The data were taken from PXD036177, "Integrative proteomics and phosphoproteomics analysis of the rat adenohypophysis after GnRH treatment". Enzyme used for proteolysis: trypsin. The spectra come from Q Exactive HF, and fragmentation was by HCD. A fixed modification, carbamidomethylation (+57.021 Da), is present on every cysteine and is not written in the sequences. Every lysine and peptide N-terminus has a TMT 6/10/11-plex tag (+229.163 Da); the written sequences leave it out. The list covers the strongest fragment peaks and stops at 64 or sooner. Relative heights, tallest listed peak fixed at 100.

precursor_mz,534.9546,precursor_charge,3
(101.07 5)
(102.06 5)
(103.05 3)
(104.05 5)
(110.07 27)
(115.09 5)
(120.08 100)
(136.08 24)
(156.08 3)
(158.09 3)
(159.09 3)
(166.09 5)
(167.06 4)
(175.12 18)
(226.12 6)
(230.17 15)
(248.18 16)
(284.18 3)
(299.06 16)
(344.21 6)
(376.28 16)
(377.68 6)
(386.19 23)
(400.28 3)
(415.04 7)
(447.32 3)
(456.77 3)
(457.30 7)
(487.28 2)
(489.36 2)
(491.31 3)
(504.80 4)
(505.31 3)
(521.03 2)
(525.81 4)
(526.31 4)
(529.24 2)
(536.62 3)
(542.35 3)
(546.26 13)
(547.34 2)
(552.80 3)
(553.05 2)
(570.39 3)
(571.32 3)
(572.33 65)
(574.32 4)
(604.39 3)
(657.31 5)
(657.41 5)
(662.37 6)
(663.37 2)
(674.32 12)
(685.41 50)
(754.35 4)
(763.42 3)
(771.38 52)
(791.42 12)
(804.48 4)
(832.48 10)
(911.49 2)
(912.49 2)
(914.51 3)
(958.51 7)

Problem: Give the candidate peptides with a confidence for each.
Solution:
#1 NIDLFPQNQER - 99%

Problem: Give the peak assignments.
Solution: 101.07 [immonium Q] | 102.06 [immonium E] | 120.08 [immonium F] | 158.09 [y1-NH3] | 175.12 [y1] | 226.12 [internal-PQ] | 230.17 [whole tag] | 344.21 [b1] | 377.68 [y6-NH3 2+] | 386.19 [y6 2+] | 457.30 [b2] | 529.24 [y4-NH3] | 546.26 [y4] | 572.33 [b3] | 674.32 [y5] | 685.41 [b4] | 754.35 [y6-NH3] | 771.38 [y6] | 804.48 [a5] | 832.48 [b5]